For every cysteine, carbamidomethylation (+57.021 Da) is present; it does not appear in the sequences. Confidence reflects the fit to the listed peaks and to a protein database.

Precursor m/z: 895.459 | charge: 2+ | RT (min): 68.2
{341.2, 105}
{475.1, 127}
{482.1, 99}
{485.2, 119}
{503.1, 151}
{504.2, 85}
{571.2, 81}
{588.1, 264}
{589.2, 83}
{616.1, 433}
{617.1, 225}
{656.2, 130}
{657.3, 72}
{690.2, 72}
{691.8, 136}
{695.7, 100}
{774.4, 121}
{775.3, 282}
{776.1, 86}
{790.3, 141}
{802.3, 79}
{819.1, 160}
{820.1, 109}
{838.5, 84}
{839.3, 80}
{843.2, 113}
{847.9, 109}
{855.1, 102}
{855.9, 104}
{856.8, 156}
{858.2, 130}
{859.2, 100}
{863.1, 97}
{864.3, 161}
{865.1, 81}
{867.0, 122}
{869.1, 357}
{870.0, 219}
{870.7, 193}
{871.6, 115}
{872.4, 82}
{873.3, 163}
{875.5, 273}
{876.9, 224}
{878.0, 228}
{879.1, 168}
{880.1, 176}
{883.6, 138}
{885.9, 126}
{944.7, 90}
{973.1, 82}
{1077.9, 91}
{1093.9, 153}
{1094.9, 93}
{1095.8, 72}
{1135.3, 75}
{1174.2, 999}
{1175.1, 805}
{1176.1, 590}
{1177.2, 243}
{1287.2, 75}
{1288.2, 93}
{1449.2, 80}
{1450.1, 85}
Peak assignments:
341.2,y3 +PPK
656.2,y6 +PM(+15.99)A
819.1,y7 +Y
1174.2,y10 +PEE
1287.2,y11 +L
774.4,y13++ +LF
503.1,b4
616.1,b5 +L
802.3,y7-NH3
485.2,b4-H2O
475.1,a4
588.1,a5
617.1,b5 iso1
657.3,y6 iso1
820.1,y7 iso1
1175.1,y10 iso1
Candidates:
#1 LELFLPEEYPM(+15.99)APPK (0.99)
Monoisotopic mass: 1788.9008 Da
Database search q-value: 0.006
Residues whose order the peaks leave open: L1-E2, L3-F4, P6-E8, P10-A12, P13-K15

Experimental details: The protease used was trypsin. The peptide ions were fragmented by CID. Expect fragment mass errors of up to 0.5 m/z.